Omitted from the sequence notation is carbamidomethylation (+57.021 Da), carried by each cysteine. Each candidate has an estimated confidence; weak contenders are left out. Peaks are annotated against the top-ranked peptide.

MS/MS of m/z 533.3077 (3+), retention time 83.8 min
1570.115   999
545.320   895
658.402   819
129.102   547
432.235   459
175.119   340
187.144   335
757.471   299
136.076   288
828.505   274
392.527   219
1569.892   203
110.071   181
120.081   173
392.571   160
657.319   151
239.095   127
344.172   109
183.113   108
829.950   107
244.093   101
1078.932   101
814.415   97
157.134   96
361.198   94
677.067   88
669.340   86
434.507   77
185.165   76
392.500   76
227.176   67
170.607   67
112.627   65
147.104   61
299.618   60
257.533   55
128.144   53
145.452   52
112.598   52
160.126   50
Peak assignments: y1 +R 175.119; y2 +W 361.198; y3 +A 432.235; y4 +L 545.320; y5 +L 658.402; y6 +V 757.471; y7 +A 828.505; b6 657.319; y2-NH3 344.172; a2 187.144; internal LL 227.176; internal QD 244.093
Rank 1: TIQDQALAVLLAWR, 99%
Calculated monoisotopic mass: 1596.8988 Da
Bond coverage: 8 of 13
Observed mass: 1596.901 Da
Order not shown by the fragments: T1-A6

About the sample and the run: Sample organism: Schistosoma mansoni. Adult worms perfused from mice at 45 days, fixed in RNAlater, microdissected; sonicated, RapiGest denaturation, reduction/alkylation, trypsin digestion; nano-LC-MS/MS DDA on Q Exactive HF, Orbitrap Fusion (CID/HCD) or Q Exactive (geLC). Recorded for this sample: material: esophageal fragment; time: adult, 45 days after mouse infection. Protease for the digest: trypsin.